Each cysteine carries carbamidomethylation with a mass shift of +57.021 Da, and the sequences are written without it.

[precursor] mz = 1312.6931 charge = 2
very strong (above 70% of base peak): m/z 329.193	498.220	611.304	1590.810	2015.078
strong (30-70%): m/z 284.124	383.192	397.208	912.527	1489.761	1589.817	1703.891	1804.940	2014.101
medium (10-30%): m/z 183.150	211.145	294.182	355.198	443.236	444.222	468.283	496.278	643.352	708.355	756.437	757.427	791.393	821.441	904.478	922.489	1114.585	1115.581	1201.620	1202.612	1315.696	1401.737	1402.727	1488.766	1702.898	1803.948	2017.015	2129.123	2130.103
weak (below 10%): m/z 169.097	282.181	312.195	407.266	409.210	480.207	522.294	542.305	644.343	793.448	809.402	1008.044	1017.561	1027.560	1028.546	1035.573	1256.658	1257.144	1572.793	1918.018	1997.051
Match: IPADVDPLTITSSLSSDGVLTVNGPR 0.99
Formula: C113H190N30O41 | Monoisotopic mass: 2623.3705 Da | Mass error: +0.4 ppm | Bond coverage: 20 of 25 | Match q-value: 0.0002 | Order not shown by the fragments: I1-P2, S13-L14, G18-V19, G24-R26
Assigned peaks: 329.193: y3 +GPR, 443.236: y4 +N, 542.305: y5 +V, 643.352: y6 +T, 756.437: y7 +L, 912.527: y9 +GV, 1027.560: y10 +D, 1114.585: y11 +S, 1201.620: y12 +S, 1401.737: y14 +SL, 1488.766: y15 +S, 1589.817: y16 +T, 1702.898: y17 +I, 1803.948: y18 +T, 2129.123: y21 +DPL, 211.145: b2 +IP, 282.181: b3 +A, 397.208: b4 +D, 496.278: b5 +V, 611.304: b6 +D, 708.355: b7 +P, 821.441: b8 +L, 922.489: b9 +T, 1035.573: b10 +I, 1572.793: y16-NH3, 1997.051: y20-NH3, 904.478: b9-H2O, 1017.561: b10-H2O, 183.150: a2, 468.283: a5, 793.448: a8, 169.097: int(PA), 284.124: int(PAD), 383.192: int(PADV), 498.220: int(PADVD), 1115.581: y11 isotope, 1489.761: y15 isotope, 1590.810: y16 isotope, 1703.891: y17 isotope, 1804.940: y18 isotope

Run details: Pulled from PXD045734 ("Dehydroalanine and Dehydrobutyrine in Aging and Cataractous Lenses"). The sample material stems from Homo sapiens. Conditions of this sample: material: lens fiber cells; extract: urea-soluble fraction. Proteolytic enzyme: trypsin. Run on Q Exactive, fragmented with HCD.